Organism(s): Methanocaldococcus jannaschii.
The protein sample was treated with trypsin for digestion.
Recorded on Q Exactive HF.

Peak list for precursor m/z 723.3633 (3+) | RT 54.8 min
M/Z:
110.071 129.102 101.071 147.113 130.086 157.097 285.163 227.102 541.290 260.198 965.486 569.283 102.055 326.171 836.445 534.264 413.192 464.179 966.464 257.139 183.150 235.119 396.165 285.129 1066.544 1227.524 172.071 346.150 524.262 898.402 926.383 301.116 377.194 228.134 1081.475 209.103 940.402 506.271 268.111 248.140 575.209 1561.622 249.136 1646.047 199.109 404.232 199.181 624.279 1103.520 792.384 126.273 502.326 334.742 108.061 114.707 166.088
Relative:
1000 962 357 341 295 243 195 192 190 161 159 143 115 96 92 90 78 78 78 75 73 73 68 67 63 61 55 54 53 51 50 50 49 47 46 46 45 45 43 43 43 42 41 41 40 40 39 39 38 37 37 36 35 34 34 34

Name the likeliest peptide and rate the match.
GVQFHPEVAHTEYGNEILK
Confidence in the match: 99%

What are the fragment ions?
147.113 y_1; 260.198 y_2; 502.326 y_4; 836.445 y_7; 1066.544 y_9; 157.097 b_2; 569.283 b_5; 965.486 b_9; 898.402 b_16 2+; 130.086 y_1-NH3; 129.102 a_2; 541.290 a_5; 172.071 internal-GN; 199.109 internal-PE-CO; 209.103 internal-AH; 227.102 internal-PE; 228.134 internal-VQ; 235.119 internal-HP; 301.116 internal-GNE; 326.171 internal-PEV; 413.192 internal-QFH; 464.179 internal-EYGN; 534.264 internal-PEVAH; 101.071 Q immonium; 102.055 E immonium; 110.071 H immonium

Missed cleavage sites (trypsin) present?
Zero missed sites.